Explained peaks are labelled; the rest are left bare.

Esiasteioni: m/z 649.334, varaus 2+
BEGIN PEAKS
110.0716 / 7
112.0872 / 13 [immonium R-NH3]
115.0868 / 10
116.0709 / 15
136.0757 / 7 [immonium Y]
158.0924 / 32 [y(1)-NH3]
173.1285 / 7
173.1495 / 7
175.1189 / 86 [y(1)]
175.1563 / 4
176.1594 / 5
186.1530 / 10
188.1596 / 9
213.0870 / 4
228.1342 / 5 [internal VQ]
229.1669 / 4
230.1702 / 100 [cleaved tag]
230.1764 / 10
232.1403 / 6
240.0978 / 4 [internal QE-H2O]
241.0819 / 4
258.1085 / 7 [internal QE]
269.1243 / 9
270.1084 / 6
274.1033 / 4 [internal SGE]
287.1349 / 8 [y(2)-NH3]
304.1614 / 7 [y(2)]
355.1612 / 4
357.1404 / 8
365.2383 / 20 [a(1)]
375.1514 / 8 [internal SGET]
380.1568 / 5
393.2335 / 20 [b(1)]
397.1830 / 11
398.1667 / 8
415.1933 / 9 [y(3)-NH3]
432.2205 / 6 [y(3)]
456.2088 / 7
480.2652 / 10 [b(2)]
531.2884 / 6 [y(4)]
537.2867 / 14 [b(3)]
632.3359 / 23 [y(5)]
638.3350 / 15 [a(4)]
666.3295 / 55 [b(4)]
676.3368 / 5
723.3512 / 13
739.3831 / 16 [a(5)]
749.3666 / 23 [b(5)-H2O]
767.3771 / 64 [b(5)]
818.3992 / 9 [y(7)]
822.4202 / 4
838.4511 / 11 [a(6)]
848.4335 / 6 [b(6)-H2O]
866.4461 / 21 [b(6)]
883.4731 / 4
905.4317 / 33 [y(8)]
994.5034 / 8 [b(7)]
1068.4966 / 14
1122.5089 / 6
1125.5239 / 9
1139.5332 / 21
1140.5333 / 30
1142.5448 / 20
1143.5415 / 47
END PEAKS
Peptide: (tmt)-YSGETVQER
Conf.: 99%
Modified residues: a TMT 6/10/11-plex tag on the N-terminus
Elemental formula: C52[13C]4H89N14[15N]O20
Calculated mass: 1296.6513 Da
Explained intensity: 66%
Bonds covered: 8 of 8
Source protein: Complex I assembly factor TIMMDC1, mitochondrial (TIMMDC1, Q9NPL8)
Residues: 212-220
Protein's organism: Homo sapiens
Residues whose order the peaks leave open: none

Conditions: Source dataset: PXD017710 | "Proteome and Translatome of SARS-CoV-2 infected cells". The biological material was derived from Homo sapiens. Sample details: run type: fraction series; material: cells; fraction: 1. Enzyme used for proteolysis: trypsin. The mass spectrometer used was Q Exactive HF, with HCD as the fragmentation method.